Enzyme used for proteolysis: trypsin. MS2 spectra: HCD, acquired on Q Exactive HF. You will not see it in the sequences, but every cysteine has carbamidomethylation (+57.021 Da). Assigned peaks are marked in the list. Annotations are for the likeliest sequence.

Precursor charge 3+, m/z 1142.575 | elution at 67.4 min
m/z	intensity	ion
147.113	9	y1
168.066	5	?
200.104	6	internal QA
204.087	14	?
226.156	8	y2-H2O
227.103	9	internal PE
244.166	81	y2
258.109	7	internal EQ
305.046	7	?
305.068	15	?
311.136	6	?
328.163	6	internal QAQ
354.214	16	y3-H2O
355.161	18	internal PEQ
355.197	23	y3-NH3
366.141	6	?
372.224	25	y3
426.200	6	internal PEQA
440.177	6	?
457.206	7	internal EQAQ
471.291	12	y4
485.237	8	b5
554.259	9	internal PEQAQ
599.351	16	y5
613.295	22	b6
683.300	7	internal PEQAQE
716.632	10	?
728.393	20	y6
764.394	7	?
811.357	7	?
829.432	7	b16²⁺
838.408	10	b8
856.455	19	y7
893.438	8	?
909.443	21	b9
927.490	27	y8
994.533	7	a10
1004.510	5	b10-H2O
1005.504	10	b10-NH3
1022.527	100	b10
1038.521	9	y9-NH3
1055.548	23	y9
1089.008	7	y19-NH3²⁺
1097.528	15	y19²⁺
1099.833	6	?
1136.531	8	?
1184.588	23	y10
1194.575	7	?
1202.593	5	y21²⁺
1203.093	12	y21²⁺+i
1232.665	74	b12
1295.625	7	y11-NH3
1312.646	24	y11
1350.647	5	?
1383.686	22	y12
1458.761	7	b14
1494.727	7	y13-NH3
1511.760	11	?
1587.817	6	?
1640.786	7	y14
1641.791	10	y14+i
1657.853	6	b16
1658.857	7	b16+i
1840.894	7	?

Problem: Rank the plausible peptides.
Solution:
#1 KGSPDQPQALPLPEQAQEQAQEQAQEQVQPK - 0.99

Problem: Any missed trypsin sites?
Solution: Cleavage did not occur after K1; the total is 1.

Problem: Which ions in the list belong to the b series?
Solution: b5, b6, b8, b9, b10, b12, b14 and b16.

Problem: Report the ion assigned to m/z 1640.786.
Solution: For m/z 1640.786, the assignment is y14: the last 14 residues (EQAQEQAQEQVQPK), charge 1+.